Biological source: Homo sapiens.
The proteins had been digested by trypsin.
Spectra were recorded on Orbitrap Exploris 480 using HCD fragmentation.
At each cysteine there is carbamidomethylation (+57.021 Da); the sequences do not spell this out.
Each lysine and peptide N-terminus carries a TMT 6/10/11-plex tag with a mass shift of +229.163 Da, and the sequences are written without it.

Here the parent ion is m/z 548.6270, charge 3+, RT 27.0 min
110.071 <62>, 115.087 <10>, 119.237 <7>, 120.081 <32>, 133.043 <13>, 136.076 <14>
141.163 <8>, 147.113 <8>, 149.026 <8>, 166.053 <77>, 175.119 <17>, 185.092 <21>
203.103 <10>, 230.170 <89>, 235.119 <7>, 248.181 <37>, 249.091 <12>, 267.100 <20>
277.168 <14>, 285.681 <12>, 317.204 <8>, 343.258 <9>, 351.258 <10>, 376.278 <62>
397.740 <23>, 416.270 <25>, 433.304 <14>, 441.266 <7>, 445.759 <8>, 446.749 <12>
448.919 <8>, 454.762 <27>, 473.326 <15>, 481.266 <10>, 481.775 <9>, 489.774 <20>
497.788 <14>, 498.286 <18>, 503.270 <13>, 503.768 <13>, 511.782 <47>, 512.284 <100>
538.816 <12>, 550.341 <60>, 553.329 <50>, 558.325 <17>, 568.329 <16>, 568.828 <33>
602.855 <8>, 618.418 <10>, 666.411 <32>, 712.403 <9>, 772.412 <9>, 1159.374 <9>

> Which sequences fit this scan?
SVHLQNNLIETM[Oxidation]
Match confidence: 99%
Alternative assignments: none in contention

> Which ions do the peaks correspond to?
110.071 Imm-H, 166.053 y1, 203.103 y2-CH4SO, 230.170 intact tag, 249.091 y2-H2O, 267.100 y2, 277.168 b3²⁺, 317.204 b1, 397.740 b5²⁺, 416.270 b2, 445.759 b6-H2O²⁺, 454.762 b6²⁺, 503.270 b7-NH3²⁺, 503.768 b7-NH3²⁺ M+1, 511.782 b7²⁺, 553.329 b3, 568.329 b8²⁺, 666.411 b4

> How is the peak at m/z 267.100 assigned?
m/z 267.100 = y2; the last 2 residues (TM), charge 1+.

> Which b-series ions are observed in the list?
b1, b2, b3, b4, b5, b6, b7 and b8.